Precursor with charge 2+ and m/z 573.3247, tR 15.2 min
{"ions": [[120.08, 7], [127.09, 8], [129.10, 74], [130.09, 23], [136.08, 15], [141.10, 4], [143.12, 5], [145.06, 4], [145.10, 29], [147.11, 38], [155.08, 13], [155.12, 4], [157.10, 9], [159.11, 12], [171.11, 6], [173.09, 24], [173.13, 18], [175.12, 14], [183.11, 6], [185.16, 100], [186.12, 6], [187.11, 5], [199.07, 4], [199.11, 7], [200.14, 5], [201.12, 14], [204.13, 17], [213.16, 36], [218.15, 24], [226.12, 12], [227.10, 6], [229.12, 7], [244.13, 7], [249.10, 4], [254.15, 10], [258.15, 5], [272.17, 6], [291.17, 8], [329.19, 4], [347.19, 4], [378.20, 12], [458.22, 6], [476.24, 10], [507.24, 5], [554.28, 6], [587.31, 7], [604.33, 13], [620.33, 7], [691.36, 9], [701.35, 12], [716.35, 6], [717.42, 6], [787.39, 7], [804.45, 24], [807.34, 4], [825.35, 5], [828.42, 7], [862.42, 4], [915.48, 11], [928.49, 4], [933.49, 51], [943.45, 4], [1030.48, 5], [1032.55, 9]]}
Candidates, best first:
1. LVESLKEEAK (confidence 99%)
Modified residues: none; Chemical formula: C50H88N12O18; Error: +0.8 ppm; Explained intensity: 56%; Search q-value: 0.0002; Measured neutral mass: 1144.635 Da; Order taken from the database: S4-L5
Fragment assignments: y1-18 at 129.10 | y1-17 at 130.09 | y1 at 147.11 | a2 at 185.16 | y2-18 at 200.14 | y2-17 at 201.12 | b2 at 213.16 | y2 at 218.15 | VE internal at 229.12 | KE internal at 258.15 | y3 at 347.19 | y4-18 at 458.22 | y4 at 476.24 | y5-17 at 587.31 | y5 at 604.33 | y7 at 804.45 | y8-18 at 915.48 | b8 at 928.49 | y8 at 933.49 | y9 at 1032.55

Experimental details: Digest: trypsin. These are HCD spectra acquired on Q Exactive HF.